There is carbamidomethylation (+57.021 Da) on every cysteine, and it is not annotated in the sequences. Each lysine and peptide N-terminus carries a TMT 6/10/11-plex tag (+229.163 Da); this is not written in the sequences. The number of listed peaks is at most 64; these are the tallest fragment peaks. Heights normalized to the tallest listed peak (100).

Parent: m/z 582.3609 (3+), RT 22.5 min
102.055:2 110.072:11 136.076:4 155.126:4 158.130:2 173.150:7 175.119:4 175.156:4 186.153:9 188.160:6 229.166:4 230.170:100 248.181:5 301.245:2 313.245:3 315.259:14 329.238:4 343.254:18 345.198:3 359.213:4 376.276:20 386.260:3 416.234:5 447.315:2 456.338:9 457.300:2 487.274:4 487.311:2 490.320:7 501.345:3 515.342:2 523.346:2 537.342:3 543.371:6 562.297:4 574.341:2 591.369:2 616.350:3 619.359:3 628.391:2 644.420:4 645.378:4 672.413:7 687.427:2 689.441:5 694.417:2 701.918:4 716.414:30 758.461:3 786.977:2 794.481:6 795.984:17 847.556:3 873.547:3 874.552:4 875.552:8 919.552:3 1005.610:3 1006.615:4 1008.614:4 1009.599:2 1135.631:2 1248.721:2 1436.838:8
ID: LLSEKPENK [confident, 99%]
Elemental formula: C70[13C]12H140N15[15N]3O22; Theoretical neutral mass: 1744.0703 Da; Mass error: -5.4 ppm; Share of listed intensity explained: 56%; Backbone bonds with an ion: 8 of 8; Protein match: Thioredoxin (txnb, Q6DGI6); Position in protein: 44-52; Protein's organism: Danio rerio; Measured neutral mass: 1744.061 Da; Order not shown by the fragments: none
Interpreted peaks:
  102.055 E immonium
  230.170 intact tag
  315.259 a1
  343.254 b1
  376.276 y1
  456.338 b2
  490.320 y2
  515.342 b5++
  537.342 y5++
  543.371 b3
  574.341 SEK internal
  619.359 y3
  628.391 b7++
  644.420 a4
  645.378 y7++
  672.413 b4
  687.427 LSEK internal
  701.918 y8++
  716.414 y4

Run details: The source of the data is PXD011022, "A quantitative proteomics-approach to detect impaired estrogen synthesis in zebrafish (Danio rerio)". Source species: Danio rerio. Experimental condition: material: testis; time: 21 days exposure. Protein digestion was performed with trypsin. Instrument for these spectra: Q Exactive.